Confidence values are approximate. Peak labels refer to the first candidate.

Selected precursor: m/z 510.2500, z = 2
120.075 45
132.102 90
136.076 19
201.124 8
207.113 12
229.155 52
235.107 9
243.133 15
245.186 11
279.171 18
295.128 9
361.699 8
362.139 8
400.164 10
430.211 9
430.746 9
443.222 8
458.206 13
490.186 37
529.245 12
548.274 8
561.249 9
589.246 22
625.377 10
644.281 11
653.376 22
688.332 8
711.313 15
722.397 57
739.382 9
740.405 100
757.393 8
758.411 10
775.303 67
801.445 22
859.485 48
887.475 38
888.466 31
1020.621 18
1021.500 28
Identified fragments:
| m/z | ion |
|---|---|
| 132.102 | y1 |
| 245.186 | y2 |
| 490.186 | b4 |
| 589.246 | b5 |
| 775.303 | b7 |
| 757.393 | y7-H2O |
| 711.313 | b7-CH4SO |
| 561.249 | a5 |
Interpretation: M[Oxidation]PMNVADLI - 50% or MPM[Oxidation]NVADLI - 45%

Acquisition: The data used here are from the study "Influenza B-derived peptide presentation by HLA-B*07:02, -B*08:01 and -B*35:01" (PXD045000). The sample analysed here came from Homo sapiens. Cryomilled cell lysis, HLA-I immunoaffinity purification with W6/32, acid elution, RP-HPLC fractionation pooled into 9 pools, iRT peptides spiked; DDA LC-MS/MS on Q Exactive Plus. Prep note: protease digestion skipped.